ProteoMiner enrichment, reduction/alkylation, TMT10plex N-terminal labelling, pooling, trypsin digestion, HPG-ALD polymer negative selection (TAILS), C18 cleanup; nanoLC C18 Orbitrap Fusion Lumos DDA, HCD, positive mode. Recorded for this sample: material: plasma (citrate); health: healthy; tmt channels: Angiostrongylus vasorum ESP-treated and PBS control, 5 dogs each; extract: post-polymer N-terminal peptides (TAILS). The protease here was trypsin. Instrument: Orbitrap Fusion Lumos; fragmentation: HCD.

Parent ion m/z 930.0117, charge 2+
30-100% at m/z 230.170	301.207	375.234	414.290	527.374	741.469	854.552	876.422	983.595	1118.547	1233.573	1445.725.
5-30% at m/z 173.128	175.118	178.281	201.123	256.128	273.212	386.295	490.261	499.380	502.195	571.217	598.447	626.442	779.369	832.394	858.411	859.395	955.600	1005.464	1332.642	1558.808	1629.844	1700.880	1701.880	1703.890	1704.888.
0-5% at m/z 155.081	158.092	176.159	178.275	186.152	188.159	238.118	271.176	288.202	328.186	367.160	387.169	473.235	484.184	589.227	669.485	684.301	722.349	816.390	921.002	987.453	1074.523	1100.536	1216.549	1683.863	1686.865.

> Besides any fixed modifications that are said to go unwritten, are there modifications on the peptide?
Yes, modified as follows: a TMT 6/10/11-plex tag on the N-terminus.

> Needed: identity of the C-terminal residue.
Arginine, i.e. R.

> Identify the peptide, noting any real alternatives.
[+229.1629]-ALLVDLEPGTMDSIR
P(correct): 99%

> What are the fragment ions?
155.08: internal PG
158.09: y1-NH3+
173.13: internal SI-CO
175.12: y1+
201.12: internal SI
230.17: whole tag
238.12: internal PGT-H2O
256.13: internal PGT
271.18: y2-NH3+
273.21: a1+
288.20: y2+
301.21: b1+
328.19: internal LVD
375.23: y3+
386.30: a2+
387.17: internal PGTM
414.29: b2+
473.24: y4-NH3+
490.26: y4+
499.38: a3+
502.20: internal PGTMD
527.37: b3+
589.23: internal PGTMDS
598.45: a4+
626.44: b4+
722.35: y6+
741.47: b5+
779.37: y7+
854.55: b6+
858.41: y8-H2O+
859.40: y8-NH3+
876.42: y8+
921.00: parent-H2O++
955.60: a7+
983.60: b7+
987.45: y9-H2O+
1005.46: y9+
1100.54: y10-H2O+
1118.55: y10+
1216.55: y11-NH3+
1233.57: y11+
1332.64: y12+
1445.73: y13+
1558.81: y14+

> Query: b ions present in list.
b1, b2, b3, b4, b5, b6 and b7.